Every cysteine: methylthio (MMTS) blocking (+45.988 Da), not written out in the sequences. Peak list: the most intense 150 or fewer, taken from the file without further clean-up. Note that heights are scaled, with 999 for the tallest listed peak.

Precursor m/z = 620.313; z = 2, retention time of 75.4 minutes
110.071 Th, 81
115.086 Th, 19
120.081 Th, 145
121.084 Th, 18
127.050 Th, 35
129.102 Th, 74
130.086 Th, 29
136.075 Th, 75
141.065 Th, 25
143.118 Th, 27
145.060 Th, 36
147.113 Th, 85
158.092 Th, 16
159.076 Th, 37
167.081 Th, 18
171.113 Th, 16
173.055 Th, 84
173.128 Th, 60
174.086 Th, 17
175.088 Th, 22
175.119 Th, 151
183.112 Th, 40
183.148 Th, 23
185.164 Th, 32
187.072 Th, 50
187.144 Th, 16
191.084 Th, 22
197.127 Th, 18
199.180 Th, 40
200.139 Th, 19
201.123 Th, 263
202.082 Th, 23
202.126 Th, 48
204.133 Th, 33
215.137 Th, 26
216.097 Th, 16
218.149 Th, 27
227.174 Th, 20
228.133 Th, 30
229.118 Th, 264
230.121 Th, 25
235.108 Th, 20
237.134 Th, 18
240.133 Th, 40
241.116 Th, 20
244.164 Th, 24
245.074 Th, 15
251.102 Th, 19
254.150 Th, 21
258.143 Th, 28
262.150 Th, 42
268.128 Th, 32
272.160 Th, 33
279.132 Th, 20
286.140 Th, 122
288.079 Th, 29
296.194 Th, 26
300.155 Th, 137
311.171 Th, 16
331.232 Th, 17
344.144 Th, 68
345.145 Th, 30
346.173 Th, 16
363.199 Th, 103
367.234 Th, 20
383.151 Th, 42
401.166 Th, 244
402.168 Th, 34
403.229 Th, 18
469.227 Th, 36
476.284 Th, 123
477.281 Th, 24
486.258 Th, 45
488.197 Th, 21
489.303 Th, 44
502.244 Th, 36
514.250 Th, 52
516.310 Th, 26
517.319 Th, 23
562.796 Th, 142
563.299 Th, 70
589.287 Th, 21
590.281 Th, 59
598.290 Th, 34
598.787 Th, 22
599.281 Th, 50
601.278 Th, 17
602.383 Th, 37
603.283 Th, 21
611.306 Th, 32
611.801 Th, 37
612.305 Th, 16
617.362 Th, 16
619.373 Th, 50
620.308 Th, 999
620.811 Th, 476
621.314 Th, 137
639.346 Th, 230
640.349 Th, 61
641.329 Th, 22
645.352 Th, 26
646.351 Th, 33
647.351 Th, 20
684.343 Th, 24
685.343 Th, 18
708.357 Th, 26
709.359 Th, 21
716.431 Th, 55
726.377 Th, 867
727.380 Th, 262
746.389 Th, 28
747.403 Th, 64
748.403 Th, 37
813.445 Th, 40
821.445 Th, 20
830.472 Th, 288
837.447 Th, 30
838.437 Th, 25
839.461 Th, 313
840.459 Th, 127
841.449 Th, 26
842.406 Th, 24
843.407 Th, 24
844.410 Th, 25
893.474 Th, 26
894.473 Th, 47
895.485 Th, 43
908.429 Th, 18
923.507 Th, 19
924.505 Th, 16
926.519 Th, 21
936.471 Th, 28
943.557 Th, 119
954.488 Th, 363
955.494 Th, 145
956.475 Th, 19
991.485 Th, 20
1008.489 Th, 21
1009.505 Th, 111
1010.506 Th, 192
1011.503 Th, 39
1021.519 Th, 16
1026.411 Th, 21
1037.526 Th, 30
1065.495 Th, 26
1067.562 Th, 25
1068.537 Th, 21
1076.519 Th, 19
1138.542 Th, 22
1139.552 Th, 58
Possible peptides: {"GDLDISYITSR": "99%"}
Mods: none
Chemical formula: C53H86N14O20
Monoisotopic mass: 1238.6143 Da
Intensity explained: 42%
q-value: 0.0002
Protein's organism: Rattus norvegicus
Neutral mass: 1238.611 Da
Explained peaks: 136.08 imm Y | 145.06 a2 | 158.09 y1-NH3 | 173.06 b2 | 173.13 int. IS-CO | 175.12 y1 | 183.11 int. IS-H2O | 187.14 int. IT-CO | 197.13 int. IT-H2O | 201.12 int. IS | 202.13 int. IS isotope | 215.14 int. IT | 251.10 int. SY | 258.14 a3 | 262.15 y2 | 268.13 b3-H2O | 286.14 b3 | 311.17 y5-H2O 2+ | 346.17 y3-NH3 | 363.20 y3 | 383.15 b4-H2O | 401.17 b4 | 402.17 b4 isotope | 476.28 y4 | 486.26 a5 | 514.25 b5 | 601.28 b6 | 611.31 precursor-H2O 2+ | 611.80 precursor-NH3 2+ | 612.31 precursor-NH3 2+ isotope | 639.35 y5 | 640.35 y5 isotope | 726.38 y6 | 727.38 y6 isotope | 821.45 y7-H2O | 839.46 y7 | 840.46 y7 isotope | 936.47 y8-H2O | 954.49 y8 | 955.49 y8 isotope | 1067.56 y9
Looks chimeric with: VEDFTELVER, 2+, precursor 618.81. Ions: 229.12 b2 | 344.14 b3 | 403.23 y3 | 516.31 y4 | 645.35 y5 | 893.47 y7

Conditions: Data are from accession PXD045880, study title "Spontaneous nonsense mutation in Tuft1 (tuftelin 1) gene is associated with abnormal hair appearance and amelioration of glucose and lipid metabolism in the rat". Sample: Rattus norvegicus. Sample conditions: strain: BXH6 recombinant inbred; material: liver; genotype: wild type. Enzyme: trypsin. Fragmentation: HCD; instrument: Orbitrap Exploris 480.